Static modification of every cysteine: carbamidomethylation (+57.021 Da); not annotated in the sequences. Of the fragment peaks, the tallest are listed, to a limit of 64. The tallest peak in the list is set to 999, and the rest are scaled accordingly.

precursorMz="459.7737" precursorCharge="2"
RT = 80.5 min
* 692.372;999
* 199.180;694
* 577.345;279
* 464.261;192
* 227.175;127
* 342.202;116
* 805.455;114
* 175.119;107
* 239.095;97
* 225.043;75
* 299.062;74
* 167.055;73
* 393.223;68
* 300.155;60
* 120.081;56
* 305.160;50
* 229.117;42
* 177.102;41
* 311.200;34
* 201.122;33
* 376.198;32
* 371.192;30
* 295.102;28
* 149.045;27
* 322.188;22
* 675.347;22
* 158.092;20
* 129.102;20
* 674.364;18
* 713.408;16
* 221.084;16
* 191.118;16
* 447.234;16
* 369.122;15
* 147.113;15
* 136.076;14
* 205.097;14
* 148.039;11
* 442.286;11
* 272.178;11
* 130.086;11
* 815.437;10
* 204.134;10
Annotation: {"175.119": "y1", "322.188": "y2", "393.223": "y3", "464.261": "y4", "577.345": "y5", "692.372": "y6", "805.455": "y7", "227.175": "b2", "342.202": "b3", "158.092": "y1-NH3", "305.160": "y2-NH3", "376.198": "y3-NH3", "447.234": "y4-NH3", "674.364": "y6-H2O", "675.347": "y6-NH3", "199.180": "a2", "201.122": "internal ID-CO", "229.117": "internal ID", "300.155": "internal DLA", "371.192": "internal DLAA", "120.081": "immonium F"}
Likeliest peptide: LIDLAAFR
Confidence: 0.99
Molecular formula: C43H71N11O11; Calculated mass: 917.5335 Da; Precursor mass error: -0.7 ppm; Share of listed intensity explained: 83%; Cleavages seen: 7 of 7; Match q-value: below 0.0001; Precursor neutral mass: 917.533 Da; Order not shown by the fragments: none

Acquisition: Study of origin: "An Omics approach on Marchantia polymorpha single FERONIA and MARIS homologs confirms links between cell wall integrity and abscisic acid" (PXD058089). Origin (species): Marchantia polymorpha. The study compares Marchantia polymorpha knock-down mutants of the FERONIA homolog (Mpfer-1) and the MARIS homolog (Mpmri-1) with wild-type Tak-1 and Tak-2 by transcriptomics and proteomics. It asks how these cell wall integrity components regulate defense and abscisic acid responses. Recorded for this sample: run type: fraction series; material: thallus with rhizoids; pooled conditions: Tak-1, Tak-2, Mpfer-1, Mpmri-1; extract: strong cation exchange fractionation; fraction: SCX fraction 8. Digestion was done with trypsin. These are HCD spectra acquired on Q Exactive Plus.